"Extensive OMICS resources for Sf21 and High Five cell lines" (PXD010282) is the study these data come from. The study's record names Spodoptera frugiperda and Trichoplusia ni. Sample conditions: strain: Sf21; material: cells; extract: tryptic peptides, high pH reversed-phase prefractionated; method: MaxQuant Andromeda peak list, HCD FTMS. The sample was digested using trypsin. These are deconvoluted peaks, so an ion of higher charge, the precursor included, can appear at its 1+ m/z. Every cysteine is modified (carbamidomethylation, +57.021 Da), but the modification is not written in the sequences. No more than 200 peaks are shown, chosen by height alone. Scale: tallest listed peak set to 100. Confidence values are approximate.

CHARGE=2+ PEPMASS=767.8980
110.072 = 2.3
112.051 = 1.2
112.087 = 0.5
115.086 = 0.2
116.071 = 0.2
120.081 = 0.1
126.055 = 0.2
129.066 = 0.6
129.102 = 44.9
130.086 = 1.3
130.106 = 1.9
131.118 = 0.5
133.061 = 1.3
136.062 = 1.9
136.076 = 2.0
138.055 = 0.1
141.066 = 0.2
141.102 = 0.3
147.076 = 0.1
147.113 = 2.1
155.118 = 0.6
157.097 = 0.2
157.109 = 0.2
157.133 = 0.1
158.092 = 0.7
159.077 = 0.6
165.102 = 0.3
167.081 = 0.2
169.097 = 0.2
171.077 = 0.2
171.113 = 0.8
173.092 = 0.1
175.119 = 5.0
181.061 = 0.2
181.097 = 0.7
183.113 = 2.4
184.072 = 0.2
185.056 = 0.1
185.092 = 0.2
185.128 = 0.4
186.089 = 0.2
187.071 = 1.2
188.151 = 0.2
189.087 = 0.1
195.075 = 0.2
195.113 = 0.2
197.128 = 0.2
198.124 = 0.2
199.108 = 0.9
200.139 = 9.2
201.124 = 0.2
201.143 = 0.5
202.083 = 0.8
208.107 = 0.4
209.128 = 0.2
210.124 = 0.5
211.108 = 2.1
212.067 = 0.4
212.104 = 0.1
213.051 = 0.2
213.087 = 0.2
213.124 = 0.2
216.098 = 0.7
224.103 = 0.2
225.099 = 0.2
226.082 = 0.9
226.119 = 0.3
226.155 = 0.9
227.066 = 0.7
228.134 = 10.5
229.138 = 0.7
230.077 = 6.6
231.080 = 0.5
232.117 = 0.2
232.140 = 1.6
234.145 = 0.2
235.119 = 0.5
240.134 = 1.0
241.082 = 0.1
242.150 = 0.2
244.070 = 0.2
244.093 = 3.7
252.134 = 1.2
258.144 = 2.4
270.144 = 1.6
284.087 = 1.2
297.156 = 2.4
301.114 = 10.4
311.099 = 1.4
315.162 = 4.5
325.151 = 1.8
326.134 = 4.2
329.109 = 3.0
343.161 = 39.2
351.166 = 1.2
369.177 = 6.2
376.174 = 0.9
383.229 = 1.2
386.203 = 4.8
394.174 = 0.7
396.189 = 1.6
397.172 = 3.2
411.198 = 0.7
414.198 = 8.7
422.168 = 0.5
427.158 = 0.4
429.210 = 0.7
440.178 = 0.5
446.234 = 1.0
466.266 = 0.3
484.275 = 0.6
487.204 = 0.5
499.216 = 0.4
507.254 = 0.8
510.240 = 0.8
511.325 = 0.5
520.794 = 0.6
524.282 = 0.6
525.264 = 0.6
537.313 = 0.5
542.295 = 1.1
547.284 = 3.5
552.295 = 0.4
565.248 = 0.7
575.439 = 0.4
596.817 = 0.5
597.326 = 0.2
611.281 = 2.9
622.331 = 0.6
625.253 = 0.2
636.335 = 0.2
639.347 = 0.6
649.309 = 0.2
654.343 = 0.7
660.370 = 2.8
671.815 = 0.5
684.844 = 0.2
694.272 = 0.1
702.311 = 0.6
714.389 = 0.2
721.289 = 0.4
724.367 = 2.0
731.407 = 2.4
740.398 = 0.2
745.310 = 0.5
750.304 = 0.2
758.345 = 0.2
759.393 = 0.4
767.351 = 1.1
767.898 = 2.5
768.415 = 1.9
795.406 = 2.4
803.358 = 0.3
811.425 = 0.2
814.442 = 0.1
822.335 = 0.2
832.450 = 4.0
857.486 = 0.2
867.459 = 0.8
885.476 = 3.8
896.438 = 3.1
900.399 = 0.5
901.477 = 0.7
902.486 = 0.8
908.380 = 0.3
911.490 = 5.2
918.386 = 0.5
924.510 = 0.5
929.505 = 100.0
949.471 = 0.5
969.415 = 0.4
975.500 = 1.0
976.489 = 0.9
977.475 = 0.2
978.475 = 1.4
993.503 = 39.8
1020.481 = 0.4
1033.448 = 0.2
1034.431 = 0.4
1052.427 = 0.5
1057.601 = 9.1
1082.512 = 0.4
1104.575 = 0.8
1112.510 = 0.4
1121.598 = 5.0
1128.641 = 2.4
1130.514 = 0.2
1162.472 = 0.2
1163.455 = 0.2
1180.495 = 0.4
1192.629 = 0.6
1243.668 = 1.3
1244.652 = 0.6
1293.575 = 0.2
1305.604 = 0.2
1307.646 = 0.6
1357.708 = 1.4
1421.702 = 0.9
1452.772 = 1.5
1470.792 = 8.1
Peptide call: LNDAKPTAITSTM[Oxidation]R
P(correct): 0.99
Modified residues: oxidation on M13 | Calculated monoisotopic mass: 1533.7821 Da | Precursor mass error: -0.4 ppm | Share of listed intensity explained: 65% | Cleavages seen: 11 of 13
Annotation: 929.505 y(9)-CH4SO | 993.503 y(9) | 343.161 b(3) | 228.134 b(2) | 301.114 int. NDA | 200.139 a(2) | 1057.601 y(10)-CH4SO | 414.198 b(4) | 1121.598 y(10) | 175.119 y(1) | 386.203 a(4) | 315.162 a(3) | 326.134 b(3)-NH3 | 832.450 y(8)-CH4SO | 547.284 y(5)-CH4SO | 397.172 b(4)-NH3 | 611.281 y(5) | 660.370 y(6)-CH4SO | 767.898 p^2 | 795.406 y(7) | 731.407 y(7)-CH4SO | 1128.641 y(11)-CH4SO | 211.108 b(2)-NH3 | 724.367 y(6) | 325.151 b(3)-H2O | 396.189 b(4)-H2O | 270.144 int. PTA | 1357.708 y(13)-CH4SO | 1243.668 y(12)-CH4SO | 252.134 int. PTA-H2O | 383.229 int. PTAI | 542.295 b(5) | 975.500 y(9)-H2O | 446.234 y(4)-CH4SO | 1421.702 y(13) | 510.240 y(4) | 1104.575 y(10)-NH3 | 158.092 y(1)-NH3 | 229.138 b(2) 13C | 429.210 int. NDAK | 639.347 b(6) | 525.264 b(5)-NH3 | 484.275 int. PTAIT | 524.282 b(5)-H2O | 1192.629 y(11) | 210.124 b(2)-H2O | 201.143 a(2) 13C | 112.087 imm. R-NH3 | 924.510 b(9) | 596.817 y(11)^2 | 552.295 y(10)-H2O^2 | 811.425 b(8) | 740.398 b(7) | 157.109 y(1)-H2O